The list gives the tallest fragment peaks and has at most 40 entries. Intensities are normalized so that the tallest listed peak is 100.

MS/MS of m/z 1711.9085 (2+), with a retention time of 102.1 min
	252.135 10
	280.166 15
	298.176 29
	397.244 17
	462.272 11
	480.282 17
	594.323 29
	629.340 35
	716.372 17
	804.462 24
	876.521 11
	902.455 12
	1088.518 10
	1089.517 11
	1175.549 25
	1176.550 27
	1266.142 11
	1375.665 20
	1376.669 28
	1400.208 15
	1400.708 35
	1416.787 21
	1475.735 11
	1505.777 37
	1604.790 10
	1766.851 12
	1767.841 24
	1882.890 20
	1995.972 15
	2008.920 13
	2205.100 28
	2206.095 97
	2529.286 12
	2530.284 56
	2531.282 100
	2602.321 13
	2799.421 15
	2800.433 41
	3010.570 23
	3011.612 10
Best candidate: ITTVPLPTAPNIPIIDYEVSISGEWSPWQAK (high, 90%)
Molecular formula: C160H244N36O47; Intensity explained: 38%; Cleavages seen: 9 of 30; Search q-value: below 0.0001; Measured neutral mass: 3421.802 Da; Order taken from the database: I1-A9, P10-I12, P13-D16, Y17-V19, S20-I21, G23-E24, P27-K31
Assignments:
| m/z | ion |
|---|---|
| 298.18 | b(3)-H2O |
| 397.24 | b(4)-H2O |
| 480.28 | int(PLPTA) |
| 594.32 | int(PTAPNI) |
| 629.34 | y(5) |
| 716.37 | y(6) |
| 876.52 | b(9)-H2O |
| 902.46 | y(7) |
| 1088.52 | y(9) |
| 1089.52 | y(9) 13C |
| 1175.55 | y(10) |
| 1176.55 | y(10) 13C |
| 1375.67 | y(12) |
| 1376.67 | y(12) 13C |
| 1766.85 | y(15) |
| 1767.84 | y(15) 13C |
| 2205.10 | y(19) |
| 2529.29 | y(22) |

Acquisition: The sample comes from Homo sapiens. The protease used was trypsin. MS instrument: Q Exactive HF | fragmentation: HCD.